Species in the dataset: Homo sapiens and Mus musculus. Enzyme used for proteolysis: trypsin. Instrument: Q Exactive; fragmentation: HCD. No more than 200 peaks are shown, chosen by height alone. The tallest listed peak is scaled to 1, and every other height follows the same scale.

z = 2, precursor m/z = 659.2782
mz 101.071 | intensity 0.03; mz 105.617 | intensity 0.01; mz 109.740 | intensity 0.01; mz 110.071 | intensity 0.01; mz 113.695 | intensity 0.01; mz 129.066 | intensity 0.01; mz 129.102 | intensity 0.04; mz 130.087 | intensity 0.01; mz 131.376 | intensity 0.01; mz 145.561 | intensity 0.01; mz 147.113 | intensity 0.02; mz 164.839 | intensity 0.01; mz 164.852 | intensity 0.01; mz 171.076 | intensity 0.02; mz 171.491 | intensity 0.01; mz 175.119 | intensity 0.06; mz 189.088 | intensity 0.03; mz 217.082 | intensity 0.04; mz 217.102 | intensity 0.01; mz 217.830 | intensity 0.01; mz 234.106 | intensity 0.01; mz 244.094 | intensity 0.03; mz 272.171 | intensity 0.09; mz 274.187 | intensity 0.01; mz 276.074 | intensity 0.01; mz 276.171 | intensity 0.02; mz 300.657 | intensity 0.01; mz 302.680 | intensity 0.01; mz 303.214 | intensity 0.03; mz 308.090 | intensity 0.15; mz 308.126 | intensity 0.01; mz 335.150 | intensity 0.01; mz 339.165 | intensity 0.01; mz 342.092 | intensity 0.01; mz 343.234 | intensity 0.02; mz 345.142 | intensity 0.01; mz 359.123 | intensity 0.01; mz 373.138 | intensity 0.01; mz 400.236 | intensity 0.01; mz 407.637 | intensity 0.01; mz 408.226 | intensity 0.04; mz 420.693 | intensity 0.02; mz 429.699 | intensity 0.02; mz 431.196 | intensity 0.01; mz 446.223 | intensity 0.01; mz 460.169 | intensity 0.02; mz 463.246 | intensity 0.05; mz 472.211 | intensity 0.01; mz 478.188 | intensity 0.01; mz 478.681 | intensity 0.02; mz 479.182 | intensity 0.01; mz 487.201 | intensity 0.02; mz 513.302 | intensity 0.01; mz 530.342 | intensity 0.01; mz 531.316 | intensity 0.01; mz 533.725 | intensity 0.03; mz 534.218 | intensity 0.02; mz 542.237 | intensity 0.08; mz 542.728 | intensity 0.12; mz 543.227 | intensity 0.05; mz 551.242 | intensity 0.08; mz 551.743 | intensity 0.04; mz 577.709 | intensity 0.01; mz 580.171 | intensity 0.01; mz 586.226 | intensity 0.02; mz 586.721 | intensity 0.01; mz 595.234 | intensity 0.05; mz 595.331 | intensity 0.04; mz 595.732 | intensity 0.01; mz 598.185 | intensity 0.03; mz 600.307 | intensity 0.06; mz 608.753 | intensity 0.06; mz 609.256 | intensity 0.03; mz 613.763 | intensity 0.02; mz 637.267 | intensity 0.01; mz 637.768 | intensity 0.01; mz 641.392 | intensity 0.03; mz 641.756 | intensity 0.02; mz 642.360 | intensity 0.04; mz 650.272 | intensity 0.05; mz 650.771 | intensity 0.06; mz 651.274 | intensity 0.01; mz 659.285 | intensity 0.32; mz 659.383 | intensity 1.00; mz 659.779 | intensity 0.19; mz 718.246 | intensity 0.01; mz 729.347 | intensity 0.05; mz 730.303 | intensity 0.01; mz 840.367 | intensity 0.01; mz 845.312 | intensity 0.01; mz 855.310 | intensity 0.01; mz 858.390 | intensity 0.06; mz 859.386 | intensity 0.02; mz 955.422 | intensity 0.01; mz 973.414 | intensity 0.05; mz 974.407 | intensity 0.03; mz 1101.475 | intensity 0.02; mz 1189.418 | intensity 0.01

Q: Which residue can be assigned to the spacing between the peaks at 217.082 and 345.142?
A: The distance between the peaks is 128.060, which fits the residue mass of glutamine (Q), 128.059.

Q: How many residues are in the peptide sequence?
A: 10 residues.

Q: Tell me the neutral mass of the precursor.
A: First m/z − 1.00728, then × 2: 1316.542 Da.

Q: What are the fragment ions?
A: 101.071 imm(Q), 110.071 imm(H), 129.102 y1-H2O, 130.087 y1-NH3, 147.113 y1, 189.088 a2, 217.082 b2, 244.094 internal DQ, 303.214 y2, 345.142 b3, 359.123 internal DQD, 373.138 internal QDE, 420.693 y6-H2O²⁺, 429.699 y6²⁺, 446.223 y3-NH3, 460.169 b4, 463.246 y3, 542.237 y8-H2O²⁺, 542.728 y8-NH3²⁺, 543.227 y8-NH3²⁺ 13C, 551.242 y8²⁺, 551.743 y8²⁺ 13C, 577.709 b9-NH3²⁺, 586.226 b9²⁺, 600.307 y4, 608.753 y9²⁺, 609.256 y9²⁺ 13C, 650.272 precursor-H2O²⁺, 650.771 precursor-NH3²⁺, 651.274 precursor-NH3²⁺ 13C, 729.347 y5, 855.310 b7, 858.390 y6, 859.386 y6 13C, 973.414 y7, 1101.475 y8

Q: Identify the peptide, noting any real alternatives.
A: TDQDEEHC(cam)RK
ID confidence: 99%
Close rivals: n/a